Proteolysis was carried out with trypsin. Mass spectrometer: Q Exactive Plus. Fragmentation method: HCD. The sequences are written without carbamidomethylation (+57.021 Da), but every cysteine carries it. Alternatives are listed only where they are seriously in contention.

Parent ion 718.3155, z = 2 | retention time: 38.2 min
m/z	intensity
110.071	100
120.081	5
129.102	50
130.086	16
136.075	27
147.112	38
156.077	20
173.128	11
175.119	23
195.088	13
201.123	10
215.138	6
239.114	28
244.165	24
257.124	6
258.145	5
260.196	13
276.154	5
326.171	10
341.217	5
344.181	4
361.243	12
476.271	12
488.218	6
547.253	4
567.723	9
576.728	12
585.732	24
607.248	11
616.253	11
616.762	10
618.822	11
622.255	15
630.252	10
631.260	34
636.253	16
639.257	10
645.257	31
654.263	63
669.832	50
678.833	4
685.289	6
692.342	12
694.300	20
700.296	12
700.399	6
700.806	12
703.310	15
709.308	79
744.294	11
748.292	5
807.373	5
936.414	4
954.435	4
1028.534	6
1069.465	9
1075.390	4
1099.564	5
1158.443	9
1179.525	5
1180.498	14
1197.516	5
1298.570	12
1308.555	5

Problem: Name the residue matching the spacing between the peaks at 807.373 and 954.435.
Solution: For a gap of 147.062, the match is phenylalanine (F), with residue mass 147.068.

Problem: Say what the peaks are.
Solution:
147.112 → y1+ +K
260.196 → y2+ +L
361.243 → y3+ +T
476.271 → y4+ +D
692.342 → y6+ +TD
807.373 → y7+ +D
954.435 → y8+ +F
1069.465 → y9+ +D
1197.516 → y10+ +Q
1298.570 → y11+ +T
239.114 → b2+ +HT
744.294 → b6+
1075.390 → b9+ +TDD
645.257 → b11++ +TL
129.102 → y1-H2O+
130.086 → y1-NH3+
936.414 → y8-H2O+
1179.525 → y10-H2O+
1180.498 → y10-NH3+
1158.443 → b10-H2O+
636.253 → b11-H2O++
709.308 → p-H2O++
215.138 → int TL
110.071 → imm. H
120.081 → imm. F

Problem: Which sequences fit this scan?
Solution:
#1 HTQDFDTDDTLK - 0.90

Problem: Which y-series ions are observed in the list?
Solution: y1, y2, y3, y4, y6, y7, y8, y9, y10 and y11.

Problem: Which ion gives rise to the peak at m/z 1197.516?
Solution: The peak at m/z 1197.516 is the ion y10+, which here means the last 10 residues (QDFDTDDTLK), charge 1+.

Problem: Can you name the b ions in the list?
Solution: b2, b6, b9 and b11.